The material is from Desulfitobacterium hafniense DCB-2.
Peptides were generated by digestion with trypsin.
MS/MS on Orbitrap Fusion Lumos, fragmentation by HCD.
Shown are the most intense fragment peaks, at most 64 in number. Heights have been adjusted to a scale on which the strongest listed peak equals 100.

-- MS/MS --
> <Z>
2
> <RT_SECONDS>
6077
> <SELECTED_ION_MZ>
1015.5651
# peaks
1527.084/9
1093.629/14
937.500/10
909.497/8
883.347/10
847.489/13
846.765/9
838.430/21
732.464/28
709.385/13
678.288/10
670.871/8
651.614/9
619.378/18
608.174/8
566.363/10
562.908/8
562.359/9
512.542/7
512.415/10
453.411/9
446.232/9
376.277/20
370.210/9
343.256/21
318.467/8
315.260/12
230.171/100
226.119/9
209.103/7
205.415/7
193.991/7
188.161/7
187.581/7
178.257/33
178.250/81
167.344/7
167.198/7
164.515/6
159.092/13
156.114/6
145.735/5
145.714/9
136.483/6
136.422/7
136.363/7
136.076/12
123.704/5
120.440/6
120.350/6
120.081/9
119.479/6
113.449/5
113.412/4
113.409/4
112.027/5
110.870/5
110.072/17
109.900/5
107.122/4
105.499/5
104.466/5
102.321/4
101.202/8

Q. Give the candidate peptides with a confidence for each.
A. (tmt)-INHDEVFVDLGWK(tmt)
Chance of being right: 0.99

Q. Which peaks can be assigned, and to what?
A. 376.277 y1 | 562.359 y2 | 619.378 y3 | 732.464 y4 | 847.489 y5 | 1093.629 y7 | 343.256 b1 | 709.385 b4 | 838.430 b5 | 937.500 b6 | 315.260 a1 | 566.363 a3 | 909.497 a6 | 110.072 H immonium | 120.081 F immonium | 159.092 W immonium | 230.171 whole tag

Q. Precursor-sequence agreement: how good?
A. By calculation the m/z is 1015.5592, which means an error of +5.8 ppm.

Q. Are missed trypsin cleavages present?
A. No, none.

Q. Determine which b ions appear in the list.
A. b1, b4, b5 and b6.

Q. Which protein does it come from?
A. 4-hydroxy-3-methylbut-2-enyl diphosphate reductase (ispH, B8G2Q3), residues 308 to 320.